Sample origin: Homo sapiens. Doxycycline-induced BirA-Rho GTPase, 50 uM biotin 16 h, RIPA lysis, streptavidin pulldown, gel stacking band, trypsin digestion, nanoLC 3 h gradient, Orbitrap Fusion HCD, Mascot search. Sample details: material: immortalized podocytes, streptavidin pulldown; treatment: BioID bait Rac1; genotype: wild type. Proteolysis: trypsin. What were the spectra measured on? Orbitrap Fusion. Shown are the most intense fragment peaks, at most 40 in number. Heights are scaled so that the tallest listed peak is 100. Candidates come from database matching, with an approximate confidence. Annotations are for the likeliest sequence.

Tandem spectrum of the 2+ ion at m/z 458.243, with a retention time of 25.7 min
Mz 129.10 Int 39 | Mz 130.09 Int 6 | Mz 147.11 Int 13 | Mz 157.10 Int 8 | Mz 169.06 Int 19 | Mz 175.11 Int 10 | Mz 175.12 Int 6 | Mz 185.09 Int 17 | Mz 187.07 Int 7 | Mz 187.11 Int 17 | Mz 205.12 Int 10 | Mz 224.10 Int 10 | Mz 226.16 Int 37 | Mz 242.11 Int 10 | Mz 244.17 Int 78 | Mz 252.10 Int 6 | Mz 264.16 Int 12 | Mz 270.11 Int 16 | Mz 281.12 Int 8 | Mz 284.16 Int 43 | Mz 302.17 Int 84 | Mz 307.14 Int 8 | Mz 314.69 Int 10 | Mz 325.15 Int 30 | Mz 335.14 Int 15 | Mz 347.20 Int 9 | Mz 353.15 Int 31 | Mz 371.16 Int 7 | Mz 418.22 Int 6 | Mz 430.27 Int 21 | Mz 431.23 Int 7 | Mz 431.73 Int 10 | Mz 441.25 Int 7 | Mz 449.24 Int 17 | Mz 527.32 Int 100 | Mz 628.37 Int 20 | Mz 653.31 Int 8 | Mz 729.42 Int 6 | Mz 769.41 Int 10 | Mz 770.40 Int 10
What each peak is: 129.10 is y1-H2O; 130.09 is y1-NH3; 147.11 is y1; 169.06 is b2-H2O; 187.07 is b2; 226.16 is y2-H2O; 244.17 is y2; 264.16 is y4^2; 270.11 is b3-H2O; 284.16 is internal PK[+58.0055]; 314.69 is y5^2; 371.16 is b4-H2O; 430.27 is y3; 449.24 is precursor-H2O^2; 527.32 is y4; 628.37 is y5; 729.42 is y6
Call: EGTTPK[+58.0055]PK
Estimated confidence: 0.70
Precursor neutral mass: 914.471 Da